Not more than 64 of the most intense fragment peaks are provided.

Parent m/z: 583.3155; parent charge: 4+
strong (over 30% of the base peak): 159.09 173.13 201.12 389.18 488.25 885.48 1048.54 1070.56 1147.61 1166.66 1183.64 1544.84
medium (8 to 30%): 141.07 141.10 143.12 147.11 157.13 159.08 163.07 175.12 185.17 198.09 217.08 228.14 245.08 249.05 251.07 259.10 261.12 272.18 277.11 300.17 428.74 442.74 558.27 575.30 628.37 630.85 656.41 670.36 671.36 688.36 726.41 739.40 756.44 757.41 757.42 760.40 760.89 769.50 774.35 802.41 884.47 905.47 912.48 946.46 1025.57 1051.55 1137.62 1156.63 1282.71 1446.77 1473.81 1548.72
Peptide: GTGLHRYVWLVYEQDRPLK, very high, 99%
Mods: none; Elemental formula: C108H164N30O28; Theoretical neutral mass: 2329.2331 Da; Error: -0.1 ppm; Share of listed intensity explained: 39%; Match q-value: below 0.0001; Protein: Phosphatidylethanolamine-binding protein 1 (PEBP1, P30086); Position in protein: 114-132; Protein's organism: Homo sapiens; Precursor neutral mass: 2329.233 Da; Order taken from the database: G1-T2, G3-V8, D15-L18
Peak annotations:
141.07	b2-H2O
147.11	y1
159.08	b2
159.09	immonium W
198.09	b3-H2O
442.74	b8++
628.37	y5
630.85	y10++
739.40	y6-NH3
756.44	y6
884.47	b8
885.48	y7
1048.54	y8
1070.56	b9
1147.61	y9
1183.64	b10
1282.71	b11
1446.77	y11

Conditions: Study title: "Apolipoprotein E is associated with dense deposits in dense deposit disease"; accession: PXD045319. The analysed material came from Homo sapiens. Sample details: material: laser-microdissected glomeruli (FFPE kidney biopsy); clinical group: C3 glomerulonephritis. Protein digestion was performed with trypsin.